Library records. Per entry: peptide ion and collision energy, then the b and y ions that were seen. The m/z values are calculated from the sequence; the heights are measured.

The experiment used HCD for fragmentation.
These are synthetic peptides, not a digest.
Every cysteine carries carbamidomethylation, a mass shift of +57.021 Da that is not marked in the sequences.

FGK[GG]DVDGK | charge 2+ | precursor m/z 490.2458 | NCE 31
147.113:0.17 "y1"
204.134:1.00 "y2"
205.097:0.18 "b2"
319.161:0.30 "y3"
388.201:0.24 "y6++"
416.712:0.14 "y7++"
418.230:0.27 "y4"
447.235:0.28 "b3"
533.257:0.54 "y5"
562.262:0.12 "b4"
661.330:0.17 "b5"
775.394:0.56 "y6"
832.416:0.85 "y7"

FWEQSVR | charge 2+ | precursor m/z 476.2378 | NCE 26
175.119:0.04 "y1"
274.187:0.02 "y2"
334.155:0.24 "b2"
361.219:0.06 "y3"
402.704:0.07 "y6++"
463.198:0.03 "b3"
489.278:0.21 "y4"
618.321:1.00 "y5"
804.400:0.22 "y6"

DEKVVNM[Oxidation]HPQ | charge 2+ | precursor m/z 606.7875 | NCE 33
147.076:0.17 "y1"
244.129:1.00 "y2"
245.077:0.06 "b2"
373.172:0.15 "b3"
381.188:0.10 "y3"
472.240:0.33 "b4"
484.753:0.29 "y8++"
528.224:0.05 "y4"
533.753:0.02 "b9++"
549.274:0.21 "y9++"
571.309:0.09 "b5"
642.266:0.20 "y5"
685.352:0.02 "b6"
741.335:0.38 "y6"
832.387:0.02 "b7"
840.403:0.24 "y7"
968.498:0.03 "y8"
969.446:0.12 "b8"

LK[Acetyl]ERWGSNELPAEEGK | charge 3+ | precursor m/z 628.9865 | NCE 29
147.113:0.05 "y1"
204.134:0.06 "y2"
284.197:0.07 "b2"
315.658:0.22 "y6++"
333.177:0.07 "y3"
406.724:0.02 "b6++"
462.219:0.02 "y4"
507.262:0.12 "b8++"
533.257:0.07 "y5"
569.341:0.02 "b4"
571.783:0.21 "b9++"
630.309:1.00 "y6"
743.393:0.11 "y7"
801.381:0.08 "y14++"
812.441:0.06 "b6"
872.436:0.02 "y8"
899.473:0.03 "b7"
986.479:0.02 "y9"
1013.516:0.05 "b8"
1142.559:0.15 "b9"
1255.643:0.02 "b10"

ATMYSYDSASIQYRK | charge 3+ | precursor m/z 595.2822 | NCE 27
147.113:0.03 "y1"
173.092:0.18 "b2"
304.133:0.01 "b3"
466.277:0.04 "y3"
476.764:0.07 "y8++"
534.278:0.08 "y9++"
594.336:0.09 "y4"
615.809:0.21 "y10++"
659.325:0.82 "y11++"
707.420:0.04 "y5"
740.857:1.00 "y12++"
794.452:0.11 "y6"
806.377:0.62 "y13++"
856.901:0.05 "y14++"
865.489:0.05 "y7"
952.521:0.09 "y8"
1067.548:0.08 "y9"
1230.611:0.04 "y10"
1317.643:0.03 "y11"

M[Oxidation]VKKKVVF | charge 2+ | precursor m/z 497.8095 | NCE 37
166.086:1.00 "y1"
247.111:0.13 "b2"
265.155:0.28 "y2"
316.202:0.09 "b5++"
365.736:0.16 "b6++"
374.758:0.21 "y6++"
415.270:0.32 "b7++"
424.292:0.09 "y7++"
503.301:0.08 "b4"
620.413:0.17 "y5"
631.396:0.10 "b5"
730.464:0.17 "b6"
748.508:0.26 "y6"

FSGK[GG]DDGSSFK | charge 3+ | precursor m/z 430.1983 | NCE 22
147.113:0.08 "y1"
234.626:0.04 "y4++"
235.108:0.25 "b2"
267.637:0.05 "b4++"
294.181:0.05 "y2"
325.151:0.07 "b5++"
381.213:0.11 "y3"
382.664:0.06 "b6++"
468.245:0.09 "y4"
499.233:0.23 "y8++"
525.267:0.37 "y5"
527.744:0.76 "y9++"
571.260:1.00 "y10++"
640.294:0.23 "y6"
649.294:0.05 "b5"
755.321:0.28 "y7"

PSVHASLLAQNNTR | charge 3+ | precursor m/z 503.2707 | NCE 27
211.113:0.03 "b4++"
246.632:0.05 "b5++"
252.630:0.03 "y4++"
276.167:0.06 "y2"
290.148:0.27 "b6++"
316.659:0.13 "y5++"
346.690:0.47 "b7++"
352.178:0.16 "y6++"
390.210:0.14 "y3"
403.232:0.33 "b8++"
408.720:0.06 "y7++"
421.219:0.07 "b4"
438.751:0.15 "b9++"
492.257:0.09 "b5"
502.780:0.06 "b10++"
504.252:0.84 "y4"
579.289:0.16 "b6"
632.311:0.92 "y5"
692.373:0.67 "b7"
703.348:1.00 "y6"
705.876:0.05 "y13++"
805.457:0.32 "b8"
816.432:0.20 "y7"
876.494:0.17 "b9"
929.516:0.03 "y8"